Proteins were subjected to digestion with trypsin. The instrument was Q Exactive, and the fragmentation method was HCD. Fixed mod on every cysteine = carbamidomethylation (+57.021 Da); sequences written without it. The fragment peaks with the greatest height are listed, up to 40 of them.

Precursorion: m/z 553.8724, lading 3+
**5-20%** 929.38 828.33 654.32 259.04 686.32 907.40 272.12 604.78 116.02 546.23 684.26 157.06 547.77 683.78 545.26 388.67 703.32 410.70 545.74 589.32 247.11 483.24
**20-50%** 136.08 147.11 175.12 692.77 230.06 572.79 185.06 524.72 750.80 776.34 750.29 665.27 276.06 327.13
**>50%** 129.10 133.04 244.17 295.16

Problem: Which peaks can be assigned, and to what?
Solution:
| m/z | ion |
|---|---|
| 147.11 | y1 +K |
| 244.17 | y2 +P |
| 665.27 | y5 +CCT |
| 828.33 | y6 +Y |
| 929.38 | y7 +T |
| 692.77 | y11(2+) |
| 750.29 | y12(2+) +D |
| 276.06 | b2 +CD |
| 129.10 | y1-18 |
| 524.72 | y8-18(2+) |
| 683.78 | y11-18(2+) |
| 684.26 | y11-17(2+) |
| 133.04 | a1 |
| 136.08 | immonium Y |
| 750.80 | y12(2+)+i |

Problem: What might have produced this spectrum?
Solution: CDCGTHTYCCTPK
Confidence: 99%

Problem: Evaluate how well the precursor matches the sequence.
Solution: The theoretical m/z is 553.8721, which gives an error of +0.5 ppm.

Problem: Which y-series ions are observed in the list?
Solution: y1, y2, y5, y6, y7, y11 and y12.

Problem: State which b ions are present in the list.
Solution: b2.